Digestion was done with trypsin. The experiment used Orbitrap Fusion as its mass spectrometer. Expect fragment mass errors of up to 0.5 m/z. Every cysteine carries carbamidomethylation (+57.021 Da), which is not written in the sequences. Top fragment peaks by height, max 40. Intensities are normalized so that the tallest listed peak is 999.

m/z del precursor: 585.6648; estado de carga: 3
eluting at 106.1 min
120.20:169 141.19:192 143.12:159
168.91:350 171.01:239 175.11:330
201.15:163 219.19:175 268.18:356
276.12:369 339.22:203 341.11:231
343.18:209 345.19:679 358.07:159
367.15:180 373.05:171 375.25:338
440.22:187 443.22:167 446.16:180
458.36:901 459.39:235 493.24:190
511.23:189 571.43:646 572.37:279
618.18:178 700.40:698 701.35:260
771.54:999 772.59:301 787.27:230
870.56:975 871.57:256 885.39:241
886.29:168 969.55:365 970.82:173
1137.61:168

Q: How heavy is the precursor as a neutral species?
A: A neutral mass of 1753.973 Da follows from (m/z − 1.00728) × 3.

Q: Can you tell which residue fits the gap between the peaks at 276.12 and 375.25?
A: A difference of 99.13 is observed; it matches valine (V), residue mass 99.07.

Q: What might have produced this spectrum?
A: AGFVAGDPAVVAELLAVR
Confidence: very strong

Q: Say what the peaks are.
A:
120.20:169[imm F] 141.19:192[?] 143.12:159[?]
168.91:350[?] 171.01:239[?] 175.11:330[y1]
201.15:163[?] 219.19:175[?] 268.18:356[?]
276.12:369[b3] 339.22:203[?] 341.11:231[?]
343.18:209[?] 345.19:679[y3] 358.07:159[?]
367.15:180[?] 373.05:171[?] 375.25:338[b4]
440.22:187[y4-H2O] 443.22:167[b10^2+] 446.16:180[b5]
458.36:901[y4] 459.39:235[y4 iso1] 493.24:190[b11^2+]
511.23:189[?] 571.43:646[y5] 572.37:279[y5 iso1]
618.18:178[b7 or y12-H2O^2+] 700.40:698[y6] 701.35:260[y6 iso1]
771.54:999[y7] 772.59:301[y7 iso1] 787.27:230[?]
870.56:975[y8] 871.57:256[y8 iso1] 885.39:241[b10]
886.29:168[b10 iso1] 969.55:365[y9] 970.82:173[?]
1137.61:168[y11]

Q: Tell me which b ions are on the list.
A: b3, b4, b5, b10 and b11.

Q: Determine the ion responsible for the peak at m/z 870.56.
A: You are looking at y8 at m/z 870.56, which corresponds to the last 8 residues (VAELLAVR), charge 1+.

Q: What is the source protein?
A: Aminotransferase (MSMEG_5121, A0R2I0), residues 235 to 252.

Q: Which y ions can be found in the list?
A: y1, y3, y4, y5, y6, y7, y8, y9 and y11.